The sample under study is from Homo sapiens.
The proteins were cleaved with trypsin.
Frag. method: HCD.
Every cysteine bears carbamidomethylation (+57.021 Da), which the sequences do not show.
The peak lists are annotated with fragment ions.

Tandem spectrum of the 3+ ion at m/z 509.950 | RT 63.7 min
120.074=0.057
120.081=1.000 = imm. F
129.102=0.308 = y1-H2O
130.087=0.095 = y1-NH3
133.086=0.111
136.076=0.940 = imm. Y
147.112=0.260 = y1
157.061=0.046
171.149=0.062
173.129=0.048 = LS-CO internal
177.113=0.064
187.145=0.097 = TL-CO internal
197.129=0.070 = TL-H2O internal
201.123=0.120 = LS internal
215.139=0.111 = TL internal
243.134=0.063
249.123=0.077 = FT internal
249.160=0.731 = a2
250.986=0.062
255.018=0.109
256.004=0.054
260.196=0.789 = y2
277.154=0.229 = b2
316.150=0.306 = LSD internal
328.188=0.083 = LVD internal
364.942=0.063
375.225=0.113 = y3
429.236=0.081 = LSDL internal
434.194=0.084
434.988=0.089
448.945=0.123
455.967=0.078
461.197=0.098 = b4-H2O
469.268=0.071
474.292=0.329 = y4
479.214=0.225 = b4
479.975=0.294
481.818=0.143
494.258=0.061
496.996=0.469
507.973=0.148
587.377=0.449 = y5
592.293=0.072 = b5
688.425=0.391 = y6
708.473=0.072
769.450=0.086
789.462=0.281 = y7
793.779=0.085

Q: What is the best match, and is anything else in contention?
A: YLSDLFTTLVDLK
How sure: 99%

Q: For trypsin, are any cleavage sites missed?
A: None present.